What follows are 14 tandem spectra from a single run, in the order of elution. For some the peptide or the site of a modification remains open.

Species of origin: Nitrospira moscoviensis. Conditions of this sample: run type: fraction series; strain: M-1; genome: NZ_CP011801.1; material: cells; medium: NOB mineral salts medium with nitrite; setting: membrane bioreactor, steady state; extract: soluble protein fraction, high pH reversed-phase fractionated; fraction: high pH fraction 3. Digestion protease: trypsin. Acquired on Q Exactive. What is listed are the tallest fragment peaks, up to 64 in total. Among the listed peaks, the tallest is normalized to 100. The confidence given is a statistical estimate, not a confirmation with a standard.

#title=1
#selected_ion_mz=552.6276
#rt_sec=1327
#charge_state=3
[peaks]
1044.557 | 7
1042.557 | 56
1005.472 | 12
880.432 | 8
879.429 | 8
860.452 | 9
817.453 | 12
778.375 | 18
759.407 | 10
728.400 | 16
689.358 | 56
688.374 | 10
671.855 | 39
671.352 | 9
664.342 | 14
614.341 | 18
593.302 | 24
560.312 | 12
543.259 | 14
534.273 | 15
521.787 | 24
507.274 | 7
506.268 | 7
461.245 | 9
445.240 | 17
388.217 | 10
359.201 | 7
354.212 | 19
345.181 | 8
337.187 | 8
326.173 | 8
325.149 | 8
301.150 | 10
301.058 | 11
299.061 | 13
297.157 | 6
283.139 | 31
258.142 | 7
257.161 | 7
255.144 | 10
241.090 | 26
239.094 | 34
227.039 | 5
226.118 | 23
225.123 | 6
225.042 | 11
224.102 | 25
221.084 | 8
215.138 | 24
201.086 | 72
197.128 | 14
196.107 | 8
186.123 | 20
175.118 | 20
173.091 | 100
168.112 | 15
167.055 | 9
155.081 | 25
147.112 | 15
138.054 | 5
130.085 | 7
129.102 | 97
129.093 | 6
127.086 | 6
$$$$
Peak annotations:
147.112 → y1
388.217 → y4
445.240 → y5
689.358 → y7
345.181 → y7^2
817.453 → y8
1042.557 → y10
521.787 → y10^2
614.341 → y12^2
671.855 → y13^2
728.400 → y14^2
201.086 → b2
129.102 → y1-18
130.085 → y1-17
186.123 → y2-18
671.352 → y7-18
173.091 → a2
301.150 → internal N(deam)GK
354.212 → internal KPQ
First choice: AELN(deam)GKPQKPFGPSGK (prob. 90%)
Molecular formula: C74H118N20O23
Intensity explained: 52%
Measured neutral mass: 1654.861 Da

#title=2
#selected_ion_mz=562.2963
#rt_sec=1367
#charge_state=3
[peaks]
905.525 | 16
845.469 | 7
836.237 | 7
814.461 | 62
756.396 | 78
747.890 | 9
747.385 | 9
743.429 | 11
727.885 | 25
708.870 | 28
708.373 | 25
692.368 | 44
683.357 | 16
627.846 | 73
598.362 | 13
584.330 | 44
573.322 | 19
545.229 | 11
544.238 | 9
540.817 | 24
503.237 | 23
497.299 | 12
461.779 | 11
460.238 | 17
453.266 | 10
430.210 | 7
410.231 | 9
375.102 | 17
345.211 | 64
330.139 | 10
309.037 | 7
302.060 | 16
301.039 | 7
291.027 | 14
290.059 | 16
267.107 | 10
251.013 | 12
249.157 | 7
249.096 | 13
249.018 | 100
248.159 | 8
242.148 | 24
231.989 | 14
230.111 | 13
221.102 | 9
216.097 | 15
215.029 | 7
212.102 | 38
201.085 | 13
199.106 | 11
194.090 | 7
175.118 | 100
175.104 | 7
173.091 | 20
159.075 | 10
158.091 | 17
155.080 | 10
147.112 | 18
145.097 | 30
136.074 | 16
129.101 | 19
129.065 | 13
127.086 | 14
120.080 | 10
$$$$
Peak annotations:
175.118 → y1
598.362 → y6
461.779 → y9^2
497.299 → y10^2
540.817 → y11^2
584.330 → y12^2
627.846 → y13^2
692.368 → y14^2
727.885 → y15^2
756.396 → y16^2
173.091 → b2
230.111 → b3
158.091 → y1-17
905.525 → y9-17
453.266 → y9-17^2
683.357 → y14-18^2
747.385 → y16-18^2
747.890 → y16-17^2
155.080 → b2-18
212.102 → b3-18
145.097 → a2
129.065 → internal GA
159.075 → internal TG
201.085 → internal AE
First choice: ATGAESSSAPARPAAALR as its M+1 isotope (prob. 99%)
Molecular formula: C69H118N24O25
Intensity explained: 48%
Measured neutral mass: 1683.867 Da (M+1 peak)

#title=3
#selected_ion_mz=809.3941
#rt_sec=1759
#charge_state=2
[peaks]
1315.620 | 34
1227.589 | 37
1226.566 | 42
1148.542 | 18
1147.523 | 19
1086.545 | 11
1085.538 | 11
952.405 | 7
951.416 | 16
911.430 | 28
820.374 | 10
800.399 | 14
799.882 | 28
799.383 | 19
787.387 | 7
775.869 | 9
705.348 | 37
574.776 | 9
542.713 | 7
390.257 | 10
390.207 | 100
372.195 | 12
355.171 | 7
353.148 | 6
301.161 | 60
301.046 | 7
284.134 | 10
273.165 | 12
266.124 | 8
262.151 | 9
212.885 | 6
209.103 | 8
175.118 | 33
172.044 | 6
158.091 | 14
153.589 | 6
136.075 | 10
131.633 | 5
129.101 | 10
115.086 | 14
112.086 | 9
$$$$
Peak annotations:
175.118 → y1
262.151 → y2
390.207 → y3
705.348 → y6
820.374 → y7
951.416 → y8
1147.523 → y10
1315.620 → y12
301.161 → b3
911.430 → b9
1226.566 → b12
158.091 → y1-17
372.195 → y3-18
284.134 → b3-17
273.165 → a3
799.383 → prec-18^2
799.882 → prec-17^2
112.086 → R-17 immonium
First choice: GSRPAPVMDVTDQSR as its M+2 isotope (prob. 99%)
Molecular formula: C65H110N22O24S
Intensity explained: 68%
Measured neutral mass: 1616.774 Da (M+2 peak)

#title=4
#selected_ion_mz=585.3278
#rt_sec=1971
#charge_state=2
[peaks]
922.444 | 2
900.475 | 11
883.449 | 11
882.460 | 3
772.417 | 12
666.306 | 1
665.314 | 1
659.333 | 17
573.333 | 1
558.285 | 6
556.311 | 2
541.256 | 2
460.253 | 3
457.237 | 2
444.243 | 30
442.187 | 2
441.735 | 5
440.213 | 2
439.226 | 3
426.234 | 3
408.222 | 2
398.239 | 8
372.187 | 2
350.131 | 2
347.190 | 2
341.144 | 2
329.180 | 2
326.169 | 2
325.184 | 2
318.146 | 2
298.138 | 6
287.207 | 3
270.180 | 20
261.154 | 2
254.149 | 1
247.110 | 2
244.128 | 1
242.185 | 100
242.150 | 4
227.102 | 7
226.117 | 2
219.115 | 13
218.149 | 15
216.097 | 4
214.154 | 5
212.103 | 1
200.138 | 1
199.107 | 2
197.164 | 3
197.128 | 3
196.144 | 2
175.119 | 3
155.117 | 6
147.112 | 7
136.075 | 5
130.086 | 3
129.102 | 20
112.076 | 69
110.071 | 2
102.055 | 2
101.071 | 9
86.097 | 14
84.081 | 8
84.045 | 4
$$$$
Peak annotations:
147.112 → y1
218.149 → y2
347.190 → y3
444.243 → y4
558.285 → y5
659.333 → y6
772.417 → y7
900.475 → y8
270.180 → b2
398.239 → b3
130.086 → y1-17
200.138 → y2-18
329.180 → y3-18
426.234 → y4-18
541.256 → y5-17
882.460 → y8-18
883.449 → y8-17
441.735 → y8-18^2
129.102 → a1
242.185 → a2
199.107 → internal PE-28
212.103 → internal NP
214.154 → internal IQ-28
216.097 → internal TN
227.102 → internal PE
242.150 → internal IQ
298.138 → internal PEA
341.144 → internal NPE
457.237 → internal QITN
84.045 → E-18 immonium
84.081 → K-17 immonium
86.097 → L/I immonium
101.071 → Q immonium
102.055 → E immonium
First choice: K(fo)IQITNPEAK (prob. 85%)
Molecular formula: C51H88N14O17
Intensity explained: 71%
Measured neutral mass: 1168.641 Da

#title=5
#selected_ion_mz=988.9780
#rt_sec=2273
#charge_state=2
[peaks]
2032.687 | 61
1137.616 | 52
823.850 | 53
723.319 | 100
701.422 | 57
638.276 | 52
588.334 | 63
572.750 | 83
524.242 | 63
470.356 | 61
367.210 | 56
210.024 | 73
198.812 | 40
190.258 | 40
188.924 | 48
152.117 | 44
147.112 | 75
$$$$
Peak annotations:
147.112 → y1
588.334 → y6
701.422 → y7
1137.616 → y11
524.242 → b5
572.750 → b11^2
638.276 → b12^2
723.319 → b14^2
First choice: AVSHEEEGPHAMLGAELAK as its M+1 isotope (prob. 90%)
Molecular formula: C84H134N24O29S
Intensity explained: 53%
Measured neutral mass: 1975.941 Da (M+1 peak)

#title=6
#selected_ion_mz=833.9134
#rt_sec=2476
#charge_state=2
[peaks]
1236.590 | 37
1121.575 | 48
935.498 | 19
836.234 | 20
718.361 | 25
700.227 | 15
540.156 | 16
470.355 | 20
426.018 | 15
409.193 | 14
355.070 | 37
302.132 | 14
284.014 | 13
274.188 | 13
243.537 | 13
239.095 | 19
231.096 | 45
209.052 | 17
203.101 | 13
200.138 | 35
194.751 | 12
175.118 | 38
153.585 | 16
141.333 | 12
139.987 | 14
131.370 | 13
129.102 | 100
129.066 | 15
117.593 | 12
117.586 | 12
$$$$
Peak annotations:
175.118 → y1
935.498 → y7
1121.575 → y8
1236.590 → y9
718.361 → y11^2
231.096 → b2
302.132 → b3
203.101 → a2
First choice: TEAKDWEQFEVKR as its M+1 isotope (prob. 99%)
Molecular formula: C74H112N20O24
Intensity explained: 35%
Measured neutral mass: 1665.812 Da (M+1 peak)

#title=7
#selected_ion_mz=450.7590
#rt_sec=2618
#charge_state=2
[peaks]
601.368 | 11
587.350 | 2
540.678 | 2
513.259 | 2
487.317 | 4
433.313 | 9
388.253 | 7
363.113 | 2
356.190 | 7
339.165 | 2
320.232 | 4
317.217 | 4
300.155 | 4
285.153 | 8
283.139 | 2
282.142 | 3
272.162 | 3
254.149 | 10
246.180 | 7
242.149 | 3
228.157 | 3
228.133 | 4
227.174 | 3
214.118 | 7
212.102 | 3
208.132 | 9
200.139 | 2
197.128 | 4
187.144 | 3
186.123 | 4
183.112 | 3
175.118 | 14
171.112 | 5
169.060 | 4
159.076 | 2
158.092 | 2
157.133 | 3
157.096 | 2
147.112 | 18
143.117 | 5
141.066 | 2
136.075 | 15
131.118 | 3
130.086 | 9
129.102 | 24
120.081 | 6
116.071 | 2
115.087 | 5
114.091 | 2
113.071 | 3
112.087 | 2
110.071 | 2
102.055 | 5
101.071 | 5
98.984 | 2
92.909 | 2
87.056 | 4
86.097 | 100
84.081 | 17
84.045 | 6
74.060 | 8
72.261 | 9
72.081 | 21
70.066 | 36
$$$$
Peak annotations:
147.112 → y1
246.180 → y2
317.217 → y3
388.253 → y4
487.317 → y5
601.368 → y6
300.155 → b3
513.259 → b5
129.102 → y1-18
130.086 → y1-17
169.060 → b2-18
282.142 → b3-18
159.076 → a2
272.162 → a3
143.117 → internal VA-28
171.112 → internal VA
186.123 → internal NV-28
200.139 → internal LN-28
214.118 → internal NV
228.133 → internal LN
242.149 → internal VAA
285.153 → internal NVA
356.190 → internal NVAA
72.081 → V immonium
74.060 → T immonium
84.081 → K-17 immonium
86.097 → L/I immonium
87.056 → N immonium
First choice: (fo)-GTLNVAAVK (prob. 75%)
Measured neutral mass: 899.503 Da

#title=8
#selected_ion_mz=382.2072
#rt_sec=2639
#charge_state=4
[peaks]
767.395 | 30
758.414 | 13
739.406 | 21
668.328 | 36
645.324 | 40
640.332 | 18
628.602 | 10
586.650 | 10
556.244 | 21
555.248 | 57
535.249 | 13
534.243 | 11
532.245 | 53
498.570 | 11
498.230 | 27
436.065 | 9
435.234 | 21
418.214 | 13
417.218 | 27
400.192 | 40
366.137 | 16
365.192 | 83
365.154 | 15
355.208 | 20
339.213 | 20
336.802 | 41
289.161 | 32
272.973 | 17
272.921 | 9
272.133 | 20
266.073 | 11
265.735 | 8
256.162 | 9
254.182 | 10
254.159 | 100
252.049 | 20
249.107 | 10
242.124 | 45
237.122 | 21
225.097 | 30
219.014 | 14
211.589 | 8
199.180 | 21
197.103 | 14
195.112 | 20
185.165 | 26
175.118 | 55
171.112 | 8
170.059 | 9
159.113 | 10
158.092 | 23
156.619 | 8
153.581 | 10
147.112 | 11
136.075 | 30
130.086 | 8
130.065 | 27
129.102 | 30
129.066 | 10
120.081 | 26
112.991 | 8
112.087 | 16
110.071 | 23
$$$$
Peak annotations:
175.118 → y1
289.161 → y2
417.218 → y3
532.245 → y4
645.324 → y5
758.414 → y6
254.159 → b2
498.230 → b4
555.248 → b5
668.328 → b6
767.395 → b7
158.092 → y1-17
272.133 → y2-17
400.192 → y3-17
365.192 → b3-18
355.208 → a3
739.406 → a7
171.112 → internal GI
112.087 → R-17 immonium
First choice: RPEDGIVLIDQNR as its M+1 isotope (prob. 99%)
Molecular formula: C64H109N21O22
Intensity explained: 49%
Measured neutral mass: 1524.800 Da (M+1 peak)

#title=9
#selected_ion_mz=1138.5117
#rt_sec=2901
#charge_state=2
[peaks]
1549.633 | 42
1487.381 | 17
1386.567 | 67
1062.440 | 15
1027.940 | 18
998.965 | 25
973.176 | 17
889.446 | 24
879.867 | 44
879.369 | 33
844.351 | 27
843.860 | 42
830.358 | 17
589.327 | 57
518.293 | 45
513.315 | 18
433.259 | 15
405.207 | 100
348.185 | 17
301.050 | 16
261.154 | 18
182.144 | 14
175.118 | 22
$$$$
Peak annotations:
261.154 → y3
348.185 → y4
405.207 → y5
518.293 → y6
589.327 → y7
889.446 → y9
998.965 → y19^2
1386.567 → b12
1549.633 → b13
879.369 → b15^2
1027.940 → b19-17^2
879.867 → b15^2+i
First choice: YDITGGRYEESDYHAIGSGGK as its M+1 isotope (prob. 90%)
Molecular formula: C98H143N27O36
Intensity explained: 69%
Measured neutral mass: 2275.009 Da (M+1 peak)

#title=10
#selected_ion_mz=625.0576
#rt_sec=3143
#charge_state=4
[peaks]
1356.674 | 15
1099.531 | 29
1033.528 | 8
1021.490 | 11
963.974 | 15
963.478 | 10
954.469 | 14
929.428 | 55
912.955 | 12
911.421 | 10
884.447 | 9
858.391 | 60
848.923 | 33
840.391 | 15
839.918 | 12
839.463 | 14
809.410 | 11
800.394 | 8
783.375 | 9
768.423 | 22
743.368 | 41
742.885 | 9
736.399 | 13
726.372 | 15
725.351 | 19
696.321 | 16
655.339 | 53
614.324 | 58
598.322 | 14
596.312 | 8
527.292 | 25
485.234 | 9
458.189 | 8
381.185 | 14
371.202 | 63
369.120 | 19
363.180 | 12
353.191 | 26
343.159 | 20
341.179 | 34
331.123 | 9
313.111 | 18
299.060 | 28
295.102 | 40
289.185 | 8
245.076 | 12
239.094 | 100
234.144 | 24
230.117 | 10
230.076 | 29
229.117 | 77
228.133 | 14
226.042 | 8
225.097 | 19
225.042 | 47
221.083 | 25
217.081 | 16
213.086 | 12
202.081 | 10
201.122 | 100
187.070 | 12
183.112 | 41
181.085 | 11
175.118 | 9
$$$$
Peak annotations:
234.144 → y2
371.202 → y3
527.292 → y5
614.324 → y6
743.368 → y7
858.391 → y8
929.428 → y9
1099.531 → y11
1356.674 → y14
742.885 → y15^2
848.923 → y17^2
884.447 → y18^2
912.955 → y19^2
963.478 → y20^2
229.117 → b2
353.191 → y3-18
596.312 → y6-18
725.351 → y7-18
363.180 → y7-18^2
911.421 → y9-18
839.918 → y17-18^2
954.469 → y20-18^2
201.122 → a2
187.070 → internal AD
202.081 → internal ND-28
213.086 → internal PD
217.081 → internal DT
225.097 → internal HS
228.133 → internal LN
230.076 → internal ND
245.076 → internal DE
313.111 → internal NDT-18
331.123 → internal NDT
341.179 → internal PDK
343.159 → internal DLN
381.185 → internal SGVH
458.189 → internal DLND
485.234 → internal PDKGS
963.974 → y20^2+i
First choice: IDLNDTGAPDKGSLGLADESGVHSK as its M+1 isotope (prob. 95%)
Molecular formula: C104H170N30O41
Intensity explained: 64%
Measured neutral mass: 2496.201 Da (M+1 peak)

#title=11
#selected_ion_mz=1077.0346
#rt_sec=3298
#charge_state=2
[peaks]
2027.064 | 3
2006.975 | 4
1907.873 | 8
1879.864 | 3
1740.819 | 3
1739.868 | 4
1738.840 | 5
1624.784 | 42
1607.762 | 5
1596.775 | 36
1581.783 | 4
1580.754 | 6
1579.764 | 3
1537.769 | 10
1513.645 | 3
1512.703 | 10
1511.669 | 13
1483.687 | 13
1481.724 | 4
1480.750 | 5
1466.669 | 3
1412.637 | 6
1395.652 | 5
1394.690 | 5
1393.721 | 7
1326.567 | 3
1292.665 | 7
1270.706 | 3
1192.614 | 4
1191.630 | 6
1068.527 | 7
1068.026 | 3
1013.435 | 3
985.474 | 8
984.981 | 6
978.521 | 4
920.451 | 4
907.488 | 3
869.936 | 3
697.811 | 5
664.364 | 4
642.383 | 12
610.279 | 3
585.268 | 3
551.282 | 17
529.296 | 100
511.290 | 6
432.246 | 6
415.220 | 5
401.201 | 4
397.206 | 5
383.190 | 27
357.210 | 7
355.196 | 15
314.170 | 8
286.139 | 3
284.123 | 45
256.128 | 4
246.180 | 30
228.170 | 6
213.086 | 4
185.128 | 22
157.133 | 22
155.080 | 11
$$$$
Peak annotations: none made
First choice: no confident match
Measured neutral mass: 2152.055 Da

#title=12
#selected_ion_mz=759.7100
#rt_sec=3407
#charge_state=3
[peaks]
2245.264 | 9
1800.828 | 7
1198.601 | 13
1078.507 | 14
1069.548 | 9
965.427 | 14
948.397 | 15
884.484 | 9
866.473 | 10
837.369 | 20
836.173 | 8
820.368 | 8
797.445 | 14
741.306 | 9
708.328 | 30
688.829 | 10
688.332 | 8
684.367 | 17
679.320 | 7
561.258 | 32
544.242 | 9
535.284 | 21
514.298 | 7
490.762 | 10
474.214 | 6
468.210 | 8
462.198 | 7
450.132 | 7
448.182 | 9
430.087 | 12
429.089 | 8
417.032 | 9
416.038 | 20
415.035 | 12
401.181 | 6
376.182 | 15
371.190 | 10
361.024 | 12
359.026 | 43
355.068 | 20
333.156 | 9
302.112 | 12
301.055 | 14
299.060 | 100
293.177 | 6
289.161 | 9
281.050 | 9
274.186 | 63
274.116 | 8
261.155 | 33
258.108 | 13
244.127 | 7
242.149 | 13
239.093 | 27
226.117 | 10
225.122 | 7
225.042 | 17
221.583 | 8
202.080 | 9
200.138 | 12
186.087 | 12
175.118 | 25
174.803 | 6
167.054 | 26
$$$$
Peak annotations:
261.155 → y2
376.182 → y3
561.258 → y5
708.328 → y6
837.369 → y7
965.427 → y8
1078.507 → y9
200.138 → b2
684.367 → b7
797.445 → b8
884.484 → b9
1069.548 → b11
535.284 → b11^2
1198.601 → b12
244.127 → y2-17
544.242 → y5-17
948.397 → y8-17
474.214 → y8-18^2
866.473 → b9-18
490.762 → b10-18^2
333.156 → internal FGQ
371.190 → internal ELQ
448.182 → internal FGQD
462.198 → internal QEFG
First choice: KALEANGLSNAELQEFGQDNK as its M+1 isotope (prob. 99%)
Molecular formula: C96H154N28O36
Intensity explained: 36%
Measured neutral mass: 2276.108 Da (M+1 peak)

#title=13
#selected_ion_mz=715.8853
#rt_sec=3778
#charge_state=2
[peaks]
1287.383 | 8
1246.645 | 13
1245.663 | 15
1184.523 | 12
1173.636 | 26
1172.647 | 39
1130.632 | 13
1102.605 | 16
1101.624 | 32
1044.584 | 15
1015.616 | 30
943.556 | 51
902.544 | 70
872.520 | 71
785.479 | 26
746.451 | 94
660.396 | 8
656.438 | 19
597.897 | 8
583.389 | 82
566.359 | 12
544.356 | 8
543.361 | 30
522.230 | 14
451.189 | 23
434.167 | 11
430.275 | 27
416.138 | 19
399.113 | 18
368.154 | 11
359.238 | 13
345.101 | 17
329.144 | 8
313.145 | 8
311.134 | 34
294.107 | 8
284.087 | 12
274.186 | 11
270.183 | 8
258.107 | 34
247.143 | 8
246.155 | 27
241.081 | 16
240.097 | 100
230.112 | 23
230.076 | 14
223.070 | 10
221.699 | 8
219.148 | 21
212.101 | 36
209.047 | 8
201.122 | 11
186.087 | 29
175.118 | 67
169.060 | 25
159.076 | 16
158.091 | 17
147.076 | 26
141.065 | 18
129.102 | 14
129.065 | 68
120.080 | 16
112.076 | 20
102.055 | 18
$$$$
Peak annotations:
175.118 → y1
246.155 → y2
359.238 → y3
430.275 → y4
543.361 → y5
656.438 → y6
785.479 → y7
872.520 → y8
943.556 → y9
1044.584 → y10
1101.624 → y11
1172.647 → y12
258.107 → b2
329.144 → b3
158.091 → y1-17
240.097 → b2-18
241.081 → b2-17
311.134 → b3-18
368.154 → b4-18
102.055 → a1
230.112 → a2
129.065 → internal AG
141.065 → internal GT-18
159.076 → internal GT
First choice: EQAGTASEILAIAR as its M+1 isotope (prob. 99%)
Molecular formula: C60H104N18O22
Intensity explained: 49%
Measured neutral mass: 1429.756 Da (M+1 peak)

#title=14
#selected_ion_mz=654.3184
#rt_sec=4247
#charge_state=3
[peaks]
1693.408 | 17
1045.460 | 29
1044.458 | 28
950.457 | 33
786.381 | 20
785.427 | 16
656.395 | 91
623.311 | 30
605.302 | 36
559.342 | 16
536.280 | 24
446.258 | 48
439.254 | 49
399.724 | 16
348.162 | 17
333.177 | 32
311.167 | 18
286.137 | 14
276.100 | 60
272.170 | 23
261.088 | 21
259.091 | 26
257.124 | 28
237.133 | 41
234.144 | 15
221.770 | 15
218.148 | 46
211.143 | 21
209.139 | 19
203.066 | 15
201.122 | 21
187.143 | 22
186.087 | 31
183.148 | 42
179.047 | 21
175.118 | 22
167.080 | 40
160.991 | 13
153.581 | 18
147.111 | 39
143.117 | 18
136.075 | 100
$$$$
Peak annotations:
147.111 → y1
218.148 → y2
333.177 → y3
446.258 → y4
559.342 → y5
656.395 → y6
237.133 → b2
536.280 → b5
623.311 → b6
786.381 → b7
1044.458 → b9
201.122 → y2-17
348.162 → b3-18
605.302 → b6-18
209.139 → a2
183.148 → internal PI-28
211.143 → internal PI
259.091 → internal EE
261.088 → internal EM
286.137 → internal VEG
439.254 → internal PILD
136.075 → Y immonium
1045.460 → b9+i
First choice: HVEGLSYEEMEPILDAK as its M+1 isotope (prob. 99%)
Molecular formula: C86H134N20O30S
Intensity explained: 65%
Measured neutral mass: 1959.933 Da (M+1 peak)